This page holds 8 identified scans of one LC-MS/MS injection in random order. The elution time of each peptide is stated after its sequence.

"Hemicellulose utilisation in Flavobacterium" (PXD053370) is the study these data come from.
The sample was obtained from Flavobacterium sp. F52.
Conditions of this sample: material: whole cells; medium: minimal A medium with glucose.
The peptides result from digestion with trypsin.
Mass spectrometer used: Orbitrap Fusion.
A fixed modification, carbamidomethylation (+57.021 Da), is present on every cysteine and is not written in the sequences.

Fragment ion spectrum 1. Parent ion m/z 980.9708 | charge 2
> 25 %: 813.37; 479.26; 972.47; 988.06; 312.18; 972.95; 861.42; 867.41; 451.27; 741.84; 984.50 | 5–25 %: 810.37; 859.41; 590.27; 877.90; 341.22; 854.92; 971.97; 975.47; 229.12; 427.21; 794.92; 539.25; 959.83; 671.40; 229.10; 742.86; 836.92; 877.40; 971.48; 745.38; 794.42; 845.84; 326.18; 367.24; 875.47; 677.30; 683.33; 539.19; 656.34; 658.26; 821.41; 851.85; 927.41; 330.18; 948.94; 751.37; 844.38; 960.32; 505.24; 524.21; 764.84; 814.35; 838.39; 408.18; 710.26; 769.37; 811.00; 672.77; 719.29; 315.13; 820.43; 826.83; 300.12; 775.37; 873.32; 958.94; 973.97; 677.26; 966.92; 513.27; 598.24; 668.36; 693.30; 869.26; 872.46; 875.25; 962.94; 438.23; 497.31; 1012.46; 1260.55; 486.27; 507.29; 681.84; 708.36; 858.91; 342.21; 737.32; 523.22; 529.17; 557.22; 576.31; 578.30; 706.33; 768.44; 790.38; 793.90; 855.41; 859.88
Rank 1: VEIHPMMYVALSYDHR
ID confidence: 99%
Explained peaks: {"229.12": "b2", "312.18": "y2", "342.21": "b3", "427.21": "y3", "479.26": "b4", "576.31": "b5", "590.27": "y4", "677.30": "y5", "693.30": "internal PMMYVA", "741.84": "y12^2+", "790.38": "y6", "810.37": "y13^2+", "838.39": "b7", "844.38": "y7-NH3", "861.42": "y7", "971.97": "parent-H2O^2+", "972.47": "parent-NH3^2+"}
tR = 37.3 min

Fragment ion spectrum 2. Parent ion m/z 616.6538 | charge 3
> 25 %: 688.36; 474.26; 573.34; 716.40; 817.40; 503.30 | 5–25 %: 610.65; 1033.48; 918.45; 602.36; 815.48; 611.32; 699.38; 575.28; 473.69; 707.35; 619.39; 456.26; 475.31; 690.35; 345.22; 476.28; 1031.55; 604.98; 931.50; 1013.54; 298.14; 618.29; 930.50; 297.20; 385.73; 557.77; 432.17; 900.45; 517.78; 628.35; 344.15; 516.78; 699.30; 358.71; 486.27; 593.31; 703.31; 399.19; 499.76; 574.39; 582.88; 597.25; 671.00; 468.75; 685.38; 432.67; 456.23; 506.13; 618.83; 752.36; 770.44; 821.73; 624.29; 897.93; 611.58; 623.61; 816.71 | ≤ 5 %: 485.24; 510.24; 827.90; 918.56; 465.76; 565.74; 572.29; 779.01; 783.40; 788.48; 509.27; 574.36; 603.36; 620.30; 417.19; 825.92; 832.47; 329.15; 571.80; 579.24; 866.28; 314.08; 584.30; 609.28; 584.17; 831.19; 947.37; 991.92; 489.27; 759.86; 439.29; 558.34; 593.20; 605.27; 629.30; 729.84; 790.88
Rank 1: KLNFVNVDTEDVEVAR
ID confidence: 99%
Explained peaks: {"329.15": "internal NVD", "344.15": "internal EDV", "345.22": "y3", "358.71": "b6^2+", "456.26": "y4-H2O", "465.76": "b8^2+", "474.26": "y4", "486.27": "b4-NH3", "503.30": "b4", "557.77": "y10-H2O^2+", "572.29": "b10-NH3^2+", "573.34": "y5", "602.36": "b5", "610.65": "parent-H2O^3+", "629.30": "b11-H2O^2+", "688.36": "y6", "699.38": "b6-NH3", "716.40": "b6", "815.48": "b7", "817.40": "y7", "900.45": "y8-H2O", "918.45": "y8", "930.50": "b8", "931.50": "b8 iso1", "1013.54": "b9-H2O", "1031.55": "b9", "1033.48": "y9"}
tR = 31.4 min

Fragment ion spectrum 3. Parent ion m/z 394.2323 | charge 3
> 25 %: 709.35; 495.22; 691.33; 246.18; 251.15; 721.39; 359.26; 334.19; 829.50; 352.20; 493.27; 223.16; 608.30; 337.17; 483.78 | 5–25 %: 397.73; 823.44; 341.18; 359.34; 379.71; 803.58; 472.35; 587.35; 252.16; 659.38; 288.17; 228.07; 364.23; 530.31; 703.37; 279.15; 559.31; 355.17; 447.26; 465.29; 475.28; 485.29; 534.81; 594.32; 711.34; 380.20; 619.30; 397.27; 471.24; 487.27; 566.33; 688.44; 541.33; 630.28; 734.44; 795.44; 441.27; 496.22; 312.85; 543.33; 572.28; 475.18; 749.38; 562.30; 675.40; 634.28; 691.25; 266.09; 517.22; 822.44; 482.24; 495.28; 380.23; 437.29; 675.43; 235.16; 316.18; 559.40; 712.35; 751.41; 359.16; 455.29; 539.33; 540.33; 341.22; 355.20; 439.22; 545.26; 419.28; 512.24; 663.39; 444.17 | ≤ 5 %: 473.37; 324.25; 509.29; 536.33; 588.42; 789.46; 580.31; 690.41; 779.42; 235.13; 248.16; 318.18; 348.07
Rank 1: TIHLEDLIVK
ID confidence: 90%
Explained peaks: {"246.18": "y2", "334.19": "b3-H2O", "352.20": "b3", "355.17": "b6^2+", "359.26": "y3", "364.23": "internal IHL", "437.29": "a4", "441.27": "internal DLIV", "447.26": "b4-H2O", "465.29": "b4", "472.35": "y4", "475.28": "y8-NH3^2+", "483.78": "y8^2+", "493.27": "internal IHLE", "540.33": "y9^2+", "594.32": "b5", "691.33": "b6-H2O", "709.35": "b6", "822.44": "b7", "829.50": "y7"}
tR = 35.6 min

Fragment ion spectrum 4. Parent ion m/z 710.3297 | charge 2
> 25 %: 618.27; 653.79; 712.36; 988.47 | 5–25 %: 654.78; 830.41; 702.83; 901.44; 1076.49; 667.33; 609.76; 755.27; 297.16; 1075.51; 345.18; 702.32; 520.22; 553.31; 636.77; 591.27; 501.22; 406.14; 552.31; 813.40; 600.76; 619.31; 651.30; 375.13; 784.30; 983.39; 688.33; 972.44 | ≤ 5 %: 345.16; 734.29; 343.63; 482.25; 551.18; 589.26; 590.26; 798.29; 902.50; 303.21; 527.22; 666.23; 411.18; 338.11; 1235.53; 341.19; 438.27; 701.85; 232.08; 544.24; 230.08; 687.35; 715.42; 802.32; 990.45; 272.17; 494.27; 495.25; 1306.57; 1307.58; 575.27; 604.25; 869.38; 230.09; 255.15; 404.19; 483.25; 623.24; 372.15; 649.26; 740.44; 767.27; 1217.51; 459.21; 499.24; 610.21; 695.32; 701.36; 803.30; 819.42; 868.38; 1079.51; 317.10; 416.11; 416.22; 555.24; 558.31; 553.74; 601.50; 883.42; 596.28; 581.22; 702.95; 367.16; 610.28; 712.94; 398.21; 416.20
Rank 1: IACSSAYDNYKK
ID confidence: 99%
Explained peaks: {"345.16": "b3", "438.27": "y3", "552.31": "y4", "590.26": "b6", "609.76": "y10-NH3^2+", "618.27": "y10^2+", "653.79": "y11^2+", "667.33": "y5", "830.41": "y6", "883.42": "y7-H2O", "901.44": "y7", "988.47": "y8", "1075.51": "y9", "1217.51": "y10-H2O", "1235.53": "y10", "1306.57": "y11", "1307.58": "y11 iso1"}
tR = 14.0 min

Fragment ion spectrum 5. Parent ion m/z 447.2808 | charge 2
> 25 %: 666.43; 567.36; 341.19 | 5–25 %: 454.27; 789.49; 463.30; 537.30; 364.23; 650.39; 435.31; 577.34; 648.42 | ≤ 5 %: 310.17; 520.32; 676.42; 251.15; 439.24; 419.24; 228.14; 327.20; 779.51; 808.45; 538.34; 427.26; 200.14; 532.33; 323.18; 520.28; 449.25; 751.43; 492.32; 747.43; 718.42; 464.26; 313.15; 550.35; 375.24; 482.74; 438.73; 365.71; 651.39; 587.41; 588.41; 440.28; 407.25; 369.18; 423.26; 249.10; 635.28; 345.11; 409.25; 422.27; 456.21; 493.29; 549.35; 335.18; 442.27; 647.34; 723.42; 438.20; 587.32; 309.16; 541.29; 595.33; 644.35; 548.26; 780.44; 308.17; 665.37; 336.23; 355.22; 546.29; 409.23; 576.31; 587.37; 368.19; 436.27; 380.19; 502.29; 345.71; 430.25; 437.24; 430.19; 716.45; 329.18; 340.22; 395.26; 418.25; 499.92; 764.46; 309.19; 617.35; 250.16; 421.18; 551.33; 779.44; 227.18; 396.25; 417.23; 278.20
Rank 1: NIVLLHGK
ID confidence: 99%
Explained peaks: {"200.14": "a2", "227.18": "internal LL", "251.15": "internal LH", "309.19": "b3-H2O", "310.17": "b3-NH3", "323.18": "y3-H2O", "327.20": "b3", "341.19": "y3", "345.71": "b6^2+", "364.23": "internal LLH", "365.71": "b7-NH3^2+", "422.27": "b4-H2O", "423.26": "b4-NH3", "436.27": "y4-H2O", "437.24": "y4-NH3", "440.28": "b4", "454.27": "y4", "463.30": "internal VLLH", "567.36": "y5", "666.43": "y6", "779.51": "y7"}
tR = 19.1 min

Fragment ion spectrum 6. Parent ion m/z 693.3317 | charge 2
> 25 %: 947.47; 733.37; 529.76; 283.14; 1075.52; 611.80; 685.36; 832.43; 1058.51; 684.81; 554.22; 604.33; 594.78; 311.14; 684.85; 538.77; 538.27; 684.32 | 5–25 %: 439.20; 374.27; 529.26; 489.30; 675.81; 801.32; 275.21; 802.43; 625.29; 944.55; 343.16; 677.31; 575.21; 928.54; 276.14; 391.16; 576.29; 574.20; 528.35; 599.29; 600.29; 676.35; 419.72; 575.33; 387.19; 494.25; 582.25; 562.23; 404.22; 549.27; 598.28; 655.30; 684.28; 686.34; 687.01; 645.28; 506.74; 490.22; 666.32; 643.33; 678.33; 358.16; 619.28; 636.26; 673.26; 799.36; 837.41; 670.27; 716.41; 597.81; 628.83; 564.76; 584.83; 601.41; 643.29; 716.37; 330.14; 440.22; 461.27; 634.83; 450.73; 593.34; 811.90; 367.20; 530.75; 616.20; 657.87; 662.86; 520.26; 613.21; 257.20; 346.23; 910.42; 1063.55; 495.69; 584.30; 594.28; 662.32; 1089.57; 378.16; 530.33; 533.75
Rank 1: YFQDVEDDVKK
ID confidence: 99%
Explained peaks: {"257.20": "y2-H2O", "275.21": "y2", "276.14": "internal FQ", "283.14": "a2", "311.14": "b2", "343.16": "internal QDV", "374.27": "y3", "391.16": "internal FQD", "439.20": "b3", "489.30": "y4", "529.26": "y9-H2O^2+", "529.76": "y9-NH3^2+", "538.27": "y9^2+", "538.77": "y9^2+ iso1", "554.22": "b4", "604.33": "y5", "611.80": "y10^2+", "636.26": "b5-NH3", "684.32": "parent-H2O^2+", "684.81": "parent-NH3^2+", "733.37": "y6", "832.43": "y7", "947.47": "y8", "1058.51": "y9-NH3", "1075.52": "y9"}
tR = 20.7 min

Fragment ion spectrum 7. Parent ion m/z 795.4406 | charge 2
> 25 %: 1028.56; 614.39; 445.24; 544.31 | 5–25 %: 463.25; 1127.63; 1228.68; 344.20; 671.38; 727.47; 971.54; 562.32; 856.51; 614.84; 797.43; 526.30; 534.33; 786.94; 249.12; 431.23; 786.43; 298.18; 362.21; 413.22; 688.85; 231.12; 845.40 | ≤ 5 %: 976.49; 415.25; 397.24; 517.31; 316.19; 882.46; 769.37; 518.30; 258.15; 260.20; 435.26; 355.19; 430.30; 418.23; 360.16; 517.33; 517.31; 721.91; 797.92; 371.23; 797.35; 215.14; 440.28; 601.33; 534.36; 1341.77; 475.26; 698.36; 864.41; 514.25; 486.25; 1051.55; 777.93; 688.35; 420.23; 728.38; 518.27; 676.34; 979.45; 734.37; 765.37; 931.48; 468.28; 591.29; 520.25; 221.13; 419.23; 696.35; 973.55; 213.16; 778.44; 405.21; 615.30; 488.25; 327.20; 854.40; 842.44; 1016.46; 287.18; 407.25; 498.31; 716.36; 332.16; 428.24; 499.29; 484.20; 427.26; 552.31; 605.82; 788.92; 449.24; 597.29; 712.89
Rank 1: FTITVGDELPSGILK
ID confidence: 99%
Explained peaks: {"221.13": "a2", "231.12": "b2-H2O", "249.12": "b2", "258.15": "internal TVG", "260.20": "y2", "298.18": "internal LPS", "316.19": "internal TIT", "344.20": "b3-H2O", "355.19": "internal LPSG", "362.21": "b3", "371.23": "internal ITVG", "415.25": "internal TITV", "430.30": "y4", "435.26": "a4", "445.24": "b4-H2O", "463.25": "b4", "468.28": "internal PSGIL", "517.33": "y5", "534.33": "a5", "544.31": "b5-H2O", "562.32": "b5", "601.33": "b6-H2O", "614.39": "y6", "614.84": "y12^2+", "671.38": "y13^2+", "712.89": "y14-H2O^2+", "716.36": "b7-H2O", "721.91": "y14^2+", "727.47": "y7", "734.37": "b7", "786.43": "parent-H2O^2+", "786.94": "parent-NH3^2+", "845.40": "b8-H2O", "856.51": "y8", "971.54": "y9", "976.49": "b9", "1028.56": "y10", "1127.63": "y11", "1228.68": "y12", "1341.77": "y13"}
tR = 41.5 min

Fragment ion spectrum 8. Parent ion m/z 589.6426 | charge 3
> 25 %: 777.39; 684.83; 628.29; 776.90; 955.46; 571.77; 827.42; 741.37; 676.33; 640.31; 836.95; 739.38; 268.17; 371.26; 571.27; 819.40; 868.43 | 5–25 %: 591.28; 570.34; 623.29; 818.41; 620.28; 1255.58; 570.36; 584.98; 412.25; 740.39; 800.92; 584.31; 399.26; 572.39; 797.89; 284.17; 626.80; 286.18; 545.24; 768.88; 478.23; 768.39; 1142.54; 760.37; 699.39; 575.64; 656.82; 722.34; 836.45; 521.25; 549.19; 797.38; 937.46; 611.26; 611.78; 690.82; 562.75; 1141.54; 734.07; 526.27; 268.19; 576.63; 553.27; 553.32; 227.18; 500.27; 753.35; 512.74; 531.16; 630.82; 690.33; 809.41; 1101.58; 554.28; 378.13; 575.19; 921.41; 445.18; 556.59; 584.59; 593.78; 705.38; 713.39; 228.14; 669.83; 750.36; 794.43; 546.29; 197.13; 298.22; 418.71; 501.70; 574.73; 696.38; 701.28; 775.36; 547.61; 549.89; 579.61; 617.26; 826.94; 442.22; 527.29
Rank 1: ITAIINWSEVNNQHK
ID confidence: 99%
Explained peaks: {"268.17": "b3-H2O", "284.17": "y2", "286.18": "b3", "371.26": "a4", "399.26": "b4", "412.25": "internal AIIN", "478.23": "y8^2+", "526.27": "y4", "527.29": "internal IINW", "562.75": "y9-NH3^2+", "571.27": "y9^2+", "623.29": "y5-NH3", "628.29": "y10^2+", "640.31": "y5", "684.83": "y11^2+", "739.38": "y6", "741.37": "y12^2+", "768.39": "y13-NH3^2+", "776.90": "y13^2+", "777.39": "y13^2+ iso1", "818.41": "y14-H2O^2+", "827.42": "y14^2+", "868.43": "y7", "955.46": "y8", "1141.54": "y9", "1142.54": "y9 iso1", "1255.58": "y10"}
tR = 33.0 min